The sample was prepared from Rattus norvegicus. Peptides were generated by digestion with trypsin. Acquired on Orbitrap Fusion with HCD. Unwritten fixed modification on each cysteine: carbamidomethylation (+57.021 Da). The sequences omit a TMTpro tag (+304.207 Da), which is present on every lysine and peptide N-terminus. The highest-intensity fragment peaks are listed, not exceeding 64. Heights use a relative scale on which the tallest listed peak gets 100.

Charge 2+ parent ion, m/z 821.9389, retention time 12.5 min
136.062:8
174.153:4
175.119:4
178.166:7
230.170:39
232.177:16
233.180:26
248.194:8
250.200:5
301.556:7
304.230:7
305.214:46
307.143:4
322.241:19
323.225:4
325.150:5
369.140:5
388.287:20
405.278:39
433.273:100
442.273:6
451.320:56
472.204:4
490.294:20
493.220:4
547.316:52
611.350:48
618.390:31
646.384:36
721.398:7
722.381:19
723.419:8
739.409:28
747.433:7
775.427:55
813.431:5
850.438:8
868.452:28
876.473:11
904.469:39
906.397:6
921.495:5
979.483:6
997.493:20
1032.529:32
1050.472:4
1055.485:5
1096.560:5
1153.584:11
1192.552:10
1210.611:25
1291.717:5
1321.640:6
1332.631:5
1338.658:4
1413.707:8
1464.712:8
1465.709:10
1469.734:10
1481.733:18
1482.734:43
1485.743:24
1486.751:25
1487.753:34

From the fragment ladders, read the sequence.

From precursor m/z 821.9389 and charge 2+, the neutral mass comes to 1641.863 Da.

y series, C-terminal residue first, counted from water plus a proton (19.018):
y1 451.320: +432.302 = K(+304.21)
y2 611.350: +160.030 = C(+57.02)
y3 739.409: +128.059 = Q
y4 868.452: +129.043 = E
y5 997.493: +129.041 = E
y6 1096.560: +99.067 = V
y7 1153.584: +57.024 = G
y8 1210.611: +57.027 = G
What remains between the final y ion and the whole peptide (MH+)? 432.26 = Q with the terminal +304.21

b series, read from the N-terminus, beginning at a proton (1.007):
b1 433.273: +432.266 = Q with the terminal +304.21
b2 490.294: +57.021 = G
b3 547.316: +57.022 = G
b4 646.384: +99.068 = V
b5 775.427: +129.043 = E
b6 904.469: +129.042 = E
b7 1032.529: +128.060 = Q
b8 1192.552: +160.023 = C(+57.02)
End of the b ladder to MH+ - H2O: 432.31 = K(+304.21)

The match is QGGVEEQCK (calculated mass 1641.864 Da).

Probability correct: 99%
Interpreted peaks: [(305.214, "whole tag"), (405.278, "a1"), (433.273, "b1"), (451.320, "y1"), (490.294, "b2"), (547.316, "b3"), (611.350, "y2"), (618.390, "a4"), (646.384, "b4"), (721.398, "y3-H2O"), (722.381, "y3-NH3"), (739.409, "y3"), (747.433, "a5"), (775.427, "b5"), (813.431, "prec-NH3 2+"), (850.438, "y4-H2O"), (868.452, "y4"), (876.473, "a6"), (904.469, "b6"), (979.483, "y5-H2O"), (997.493, "y5"), (1032.529, "b7"), (1096.560, "y6"), (1153.584, "y7"), (1192.552, "b8"), (1210.611, "y8")]